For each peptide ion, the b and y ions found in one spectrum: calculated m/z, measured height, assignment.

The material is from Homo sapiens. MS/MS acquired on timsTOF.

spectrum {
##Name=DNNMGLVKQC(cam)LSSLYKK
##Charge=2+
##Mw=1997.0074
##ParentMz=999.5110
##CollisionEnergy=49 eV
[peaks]
peak 275.208 / 830 = y2, peak 645.266 / 654 = b6, peak 744.334 / 786 = b7, peak 998.534 / 999 = y8, peak 1000.488 / 646 = b9, peak 1254.688 / 184 = y10
peak 1353.756 / 411 = y11
}

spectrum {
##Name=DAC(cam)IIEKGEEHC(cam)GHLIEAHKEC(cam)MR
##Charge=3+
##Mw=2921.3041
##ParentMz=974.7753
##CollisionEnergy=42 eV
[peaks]
peak 460.186 / 795 = b4, peak 721.806 / 931 = b12++, peak 723.328 / 897 = y5, peak 889.406 / 851 = y14++, peak 931.424 / 999 = y7, peak 1016.472 / 216 = b9
peak 1060.466 / 704 = y8, peak 1175.528 / 976 = y19++, peak 1229.068 / 818 = b21++, peak 1368.627 / 806 = y22++
}

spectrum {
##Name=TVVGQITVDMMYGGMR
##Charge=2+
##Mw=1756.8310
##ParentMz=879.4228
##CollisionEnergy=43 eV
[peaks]
peak 201.123 / 56 = b2, peak 300.192 / 284 = b3, peak 357.213 / 134 = b4, peak 363.181 / 142 = y3, peak 420.202 / 207 = y4, peak 485.272 / 990 = b5
peak 583.266 / 564 = y5, peak 598.356 / 500 = b6, peak 699.404 / 383 = b7, peak 714.306 / 461 = y6, peak 798.472 / 172 = b8, peak 845.347 / 422 = y7
peak 913.499 / 314 = b9, peak 960.374 / 723 = y8, peak 1044.539 / 116 = b10, peak 1059.442 / 400 = y9, peak 1160.490 / 999 = y10, peak 1273.574 / 706 = y11
peak 1401.632 / 198 = y12, peak 1458.654 / 215 = y13, peak 1557.722 / 331 = y14
}

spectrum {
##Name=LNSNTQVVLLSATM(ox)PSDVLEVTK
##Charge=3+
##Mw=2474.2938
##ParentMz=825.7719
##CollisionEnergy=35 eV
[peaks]
peak 347.229 / 756 = y3, peak 429.209 / 475 = b4, peak 476.271 / 640 = y4, peak 494.271 / 999 = y9++, peak 530.257 / 883 = b5, peak 757.384 / 437 = b7
peak 803.451 / 669 = y7, peak 856.452 / 407 = b8, peak 890.483 / 796 = y8, peak 969.536 / 853 = b9, peak 987.536 / 727 = y9, peak 1082.620 / 485 = b10
peak 1341.737 / 534 = b13
}

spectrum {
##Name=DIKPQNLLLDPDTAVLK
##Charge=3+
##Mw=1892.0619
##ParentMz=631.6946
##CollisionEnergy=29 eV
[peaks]
peak 359.265 / 466 = y3, peak 461.771 / 999 = b8++, peak 531.350 / 369 = y5, peak 582.325 / 378 = b5, peak 599.358 / 524 = y11++, peak 646.377 / 863 = y6
peak 696.367 / 223 = b6, peak 743.430 / 534 = y7, peak 809.452 / 737 = b7, peak 858.457 / 776 = y8, peak 922.536 / 931 = b8, peak 971.541 / 107 = y9
peak 1084.625 / 417 = y10, peak 1150.647 / 446 = b10
}

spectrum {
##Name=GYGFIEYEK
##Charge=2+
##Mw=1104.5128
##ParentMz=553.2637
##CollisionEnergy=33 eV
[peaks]
peak 221.092 / 132 = b2, peak 276.155 / 334 = y2, peak 278.114 / 273 = b3, peak 425.182 / 149 = b4, peak 439.219 / 415 = y3, peak 538.266 / 69 = b5
peak 568.261 / 728 = y4, peak 667.309 / 132 = b6, peak 681.345 / 999 = y5, peak 828.414 / 468 = y6, peak 885.435 / 877 = y7
}

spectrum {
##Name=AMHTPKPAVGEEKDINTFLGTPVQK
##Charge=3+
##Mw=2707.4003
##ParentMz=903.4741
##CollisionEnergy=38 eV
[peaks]
peak 340.144 / 529 = b3, peak 441.191 / 579 = b4, peak 471.293 / 519 = y4, peak 560.284 / 639 = b11++, peak 572.340 / 529 = y5, peak 629.362 / 490 = y6
peak 688.853 / 999 = b13++, peak 990.562 / 90 = y9, peak 1022.042 / 829 = y19++
}

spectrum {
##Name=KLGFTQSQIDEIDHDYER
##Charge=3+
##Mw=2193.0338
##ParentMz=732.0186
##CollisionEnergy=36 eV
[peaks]
peak 360.159 / 972 = y5++, peak 381.711 / 999 = b7++, peak 446.276 / 169 = b4, peak 467.225 / 452 = y3, peak 538.736 / 594 = y8++, peak 547.324 / 149 = b5
peak 582.252 / 466 = y4, peak 596.249 / 540 = y9++, peak 680.859 / 466 = b12++, peak 716.821 / 864 = y11++, peak 719.311 / 661 = y5, peak 760.337 / 526 = y12++
peak 762.414 / 432 = b7, peak 824.366 / 621 = y13++, peak 834.338 / 742 = y6, peak 874.890 / 459 = y14++, peak 890.473 / 371 = b8, peak 947.422 / 682 = y7
peak 976.935 / 648 = y16++, peak 1033.477 / 607 = y17++, peak 1076.464 / 263 = y8, peak 1191.491 / 547 = y9, peak 1247.627 / 358 = b11, peak 1432.634 / 533 = y11
}

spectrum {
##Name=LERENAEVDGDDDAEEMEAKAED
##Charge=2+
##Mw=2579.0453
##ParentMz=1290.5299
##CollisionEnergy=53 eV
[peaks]
peak 462.219 / 999 = y4, peak 922.382 / 459 = y8, peak 941.469 / 704 = b8, peak 1056.496 / 639 = b9, peak 1343.571 / 573 = b12
}

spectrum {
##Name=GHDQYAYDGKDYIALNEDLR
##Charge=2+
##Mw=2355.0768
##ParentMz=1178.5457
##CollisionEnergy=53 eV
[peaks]
peak 288.203 / 547 = y2, peak 310.115 / 599 = b3, peak 438.173 / 860 = b4, peak 646.315 / 243 = y5, peak 672.274 / 990 = b6, peak 759.400 / 408 = y6
peak 830.437 / 530 = y7, peak 943.521 / 999 = y8, peak 950.364 / 252 = b8, peak 1135.480 / 487 = b10, peak 1250.507 / 582 = b11, peak 1521.754 / 348 = y13
peak 1526.655 / 321 = b13
}